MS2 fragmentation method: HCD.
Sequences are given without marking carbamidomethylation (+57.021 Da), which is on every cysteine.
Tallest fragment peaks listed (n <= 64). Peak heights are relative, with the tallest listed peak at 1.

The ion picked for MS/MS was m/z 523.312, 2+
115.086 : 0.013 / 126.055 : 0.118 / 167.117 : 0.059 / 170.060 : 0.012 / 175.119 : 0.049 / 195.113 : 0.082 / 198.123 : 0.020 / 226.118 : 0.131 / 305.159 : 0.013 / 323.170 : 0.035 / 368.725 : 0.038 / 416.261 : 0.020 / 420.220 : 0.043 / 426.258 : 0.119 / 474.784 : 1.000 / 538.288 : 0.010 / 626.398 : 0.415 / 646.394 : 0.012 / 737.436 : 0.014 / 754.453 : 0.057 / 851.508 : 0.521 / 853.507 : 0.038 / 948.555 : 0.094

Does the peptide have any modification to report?
No modifications to list.

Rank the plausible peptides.
PPPQPLLQR (0.99)

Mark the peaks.
y8++ = 474.784 | y7 = 851.508 | y5 = 626.398 | int(PQ) = 226.118 | y7++ = 426.258 | y8 = 948.555 | b2 = 195.113 | a2 = 167.117 | y6 = 754.453 | y1 = 175.119 | b4 = 420.220 | int(PPQ) = 323.170 | y3 = 416.261 | int(PQ-CO) = 198.123 | y6-NH3 = 737.436 | int(PPQPLL) = 646.394